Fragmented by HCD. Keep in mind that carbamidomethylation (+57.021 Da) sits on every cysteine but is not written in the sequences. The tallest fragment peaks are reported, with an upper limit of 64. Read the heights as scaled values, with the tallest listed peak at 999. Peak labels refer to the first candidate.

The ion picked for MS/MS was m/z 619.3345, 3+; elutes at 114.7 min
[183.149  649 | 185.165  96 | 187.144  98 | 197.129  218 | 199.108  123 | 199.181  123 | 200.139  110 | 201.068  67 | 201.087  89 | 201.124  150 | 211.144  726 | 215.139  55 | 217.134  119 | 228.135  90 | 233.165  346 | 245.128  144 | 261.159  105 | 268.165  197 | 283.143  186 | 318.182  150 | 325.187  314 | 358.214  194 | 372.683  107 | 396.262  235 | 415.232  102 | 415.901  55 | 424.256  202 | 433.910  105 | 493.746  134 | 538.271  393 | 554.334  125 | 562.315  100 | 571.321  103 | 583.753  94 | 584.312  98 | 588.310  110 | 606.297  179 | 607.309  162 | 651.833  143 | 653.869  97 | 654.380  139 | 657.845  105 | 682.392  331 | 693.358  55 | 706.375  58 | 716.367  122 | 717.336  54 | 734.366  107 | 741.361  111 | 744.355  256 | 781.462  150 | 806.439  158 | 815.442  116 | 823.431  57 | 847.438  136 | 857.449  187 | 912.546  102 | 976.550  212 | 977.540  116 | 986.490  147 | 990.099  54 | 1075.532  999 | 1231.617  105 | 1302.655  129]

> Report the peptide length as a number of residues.
A total of 17 residues.

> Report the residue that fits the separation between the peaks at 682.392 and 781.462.
The spacing comes out at 99.070. That corresponds to valine (V), residue mass 99.068.

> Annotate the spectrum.
y5 at 606.30, y6 at 734.37, y7 at 847.44, y9 at 1075.53, y9 2+ at 538.27, y11 at 1231.62, y12 at 1302.66, y12 2+ at 651.83, y15 2+ at 823.43, b2 at 211.14, b3 at 358.21, b5 at 554.33, b7 at 682.39, b8 at 781.46, y2-H2O at 201.09, y6-NH3 at 717.34, y11-H2O 2+ at 607.31, a2 at 183.15, int. PV at 197.13, int. FP-CO at 217.13, int. VAG at 228.14, int. LF-CO at 233.17, int. FP at 245.13, int. LF at 261.16, int. PVA at 268.17, int. PVAG at 325.19, int. FPVA at 415.23, int. PVAGV at 424.26, int. PMIQHH at 744.36

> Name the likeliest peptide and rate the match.
1) PLFPVAGVPMIQHHIEA (very high)

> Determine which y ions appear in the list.
y5, y6, y7, y9, y11, y12 and y15.